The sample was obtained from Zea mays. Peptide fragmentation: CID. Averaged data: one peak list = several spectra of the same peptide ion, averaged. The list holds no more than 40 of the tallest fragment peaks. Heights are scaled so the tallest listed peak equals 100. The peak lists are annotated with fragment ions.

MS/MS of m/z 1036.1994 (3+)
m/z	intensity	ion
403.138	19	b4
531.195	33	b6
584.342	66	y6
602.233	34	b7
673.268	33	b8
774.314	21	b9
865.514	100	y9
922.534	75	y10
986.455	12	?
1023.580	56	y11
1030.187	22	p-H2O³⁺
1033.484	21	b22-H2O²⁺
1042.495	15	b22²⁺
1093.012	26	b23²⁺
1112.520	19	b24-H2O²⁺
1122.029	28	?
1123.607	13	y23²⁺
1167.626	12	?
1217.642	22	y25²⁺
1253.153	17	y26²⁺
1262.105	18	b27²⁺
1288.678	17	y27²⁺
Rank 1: SEDAGAAATSASLAALHEVMSLTGPALPGAALR [90%]
PTMs: none
Monoisotopic mass: 3105.5765 Da
Explained intensity: 92%
Residues whose order the peaks leave open: S1-A4, G5-A6, A11-L22, P25-L27, P28-R33